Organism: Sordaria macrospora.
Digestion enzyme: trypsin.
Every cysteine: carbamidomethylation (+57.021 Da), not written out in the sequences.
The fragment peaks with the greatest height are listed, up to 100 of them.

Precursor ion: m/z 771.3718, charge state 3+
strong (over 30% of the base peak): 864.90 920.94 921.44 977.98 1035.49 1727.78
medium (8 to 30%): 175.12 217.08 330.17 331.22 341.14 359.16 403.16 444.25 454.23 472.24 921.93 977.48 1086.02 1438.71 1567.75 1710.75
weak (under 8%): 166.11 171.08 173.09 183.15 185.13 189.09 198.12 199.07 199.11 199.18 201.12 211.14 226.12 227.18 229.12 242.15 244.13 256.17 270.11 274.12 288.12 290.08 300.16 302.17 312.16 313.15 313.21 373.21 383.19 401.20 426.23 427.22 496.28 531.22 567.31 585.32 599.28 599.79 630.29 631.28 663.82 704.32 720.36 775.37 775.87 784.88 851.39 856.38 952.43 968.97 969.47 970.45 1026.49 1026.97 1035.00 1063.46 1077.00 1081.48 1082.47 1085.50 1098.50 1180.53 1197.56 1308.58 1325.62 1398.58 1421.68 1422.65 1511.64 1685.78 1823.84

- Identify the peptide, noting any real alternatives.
  #1 AATDILCELQVETFGSMDRR	99%

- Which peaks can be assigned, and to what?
  int. AT (173.09), y1 (175.12), int. TD-CO (189.09), int. TD-H2O (199.07), int. IL-CO (199.18), int. DI-CO (201.12), int. TD (217.08), b3-H2O (226.12), int. IL (227.18), int. DI (229.12), int. LQ (242.15), b3 (244.13), int. ATD-H2O (270.11), int. LC (274.12), int. ATD (288.12), int. CE (290.08), int. TDI-H2O (312.16), y2-H2O (313.21), int. TDI (330.17), y2 (331.22), b4-H2O (341.14), b4 (359.16), int. ATDI (401.20), int. LCE (403.16), a5 (444.25), b5-H2O (454.23), b5 (472.24), int. CELQ (531.22), b6-H2O (567.31), b6 (585.32), y10^2+ (599.28), y6-NH3 (704.32), y13-H2O^2+ (775.37), y13-NH3^2+ (775.87), y7-NH3 (851.39), b8-H2O (856.38), y15^2+ (920.94), y8-NH3 (952.43), y16-NH3^2+ (968.97), y16^2+ (977.48), y17-NH3^2+ (1026.49), y17^2+ (1035.00), y18-NH3^2+ (1077.00), y9-NH3 (1081.48), y9 (1098.50), y10-NH3 (1180.53), y10 (1197.56), y11 (1325.62), y12-NH3 (1421.68), y12 (1438.71), y13 (1567.75), y14-NH3 (1710.75), y14 (1727.78), y15-NH3 (1823.84)

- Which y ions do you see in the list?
  y1, y2, y9, y10, y11, y12, y13, y14, y15, y16 and y17.

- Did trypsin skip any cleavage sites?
  The number of missed sites is 1: after R19.